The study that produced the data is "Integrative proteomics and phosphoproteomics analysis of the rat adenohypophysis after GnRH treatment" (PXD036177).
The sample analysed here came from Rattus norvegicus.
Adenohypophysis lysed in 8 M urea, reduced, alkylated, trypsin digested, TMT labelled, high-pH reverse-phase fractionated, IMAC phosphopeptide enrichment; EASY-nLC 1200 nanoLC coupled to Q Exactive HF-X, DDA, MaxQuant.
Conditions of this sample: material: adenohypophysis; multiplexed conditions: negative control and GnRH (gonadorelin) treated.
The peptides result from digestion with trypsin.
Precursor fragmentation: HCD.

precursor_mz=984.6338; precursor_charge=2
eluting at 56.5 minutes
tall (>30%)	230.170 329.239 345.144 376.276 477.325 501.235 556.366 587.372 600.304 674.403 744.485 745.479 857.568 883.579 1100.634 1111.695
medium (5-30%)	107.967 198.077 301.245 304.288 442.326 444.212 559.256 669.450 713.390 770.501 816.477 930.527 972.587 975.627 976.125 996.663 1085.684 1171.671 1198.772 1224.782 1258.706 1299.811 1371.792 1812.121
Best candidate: [+229.1629]-VLNLTLIDLPGITK[+229.1629] (99%)
Modified residues: a TMT 6/10/11-plex tag on the N-terminus and a TMT 6/10/11-plex tag on K14 | Cleavages seen: 11 of 13 | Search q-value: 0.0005 | Cleavage: one end was not made by the enzyme
Peak annotations:
m/z 376.276: y1 +K[+229.1629]
m/z 477.325: y2 +T
m/z 744.485: y5 +PGI
m/z 857.568: y6 +L
m/z 972.587: y7 +D
m/z 1085.684: y8 +I
m/z 1198.772: y9 +L
m/z 1299.811: y10 +T
m/z 329.239: b1 +[+229.1629]-V
m/z 442.326: b2 +L
m/z 556.366: b3 +N
m/z 669.450: b4 +L
m/z 770.501: b5 +T
m/z 883.579: b6 +L
m/z 996.663: b7 +I
m/z 1111.695: b8 +D
m/z 1224.782: b9 +L
m/z 301.245: a1
m/z 975.627: precursor-H2O^2
m/z 976.125: precursor-NH3^2
m/z 230.170: cleaved tag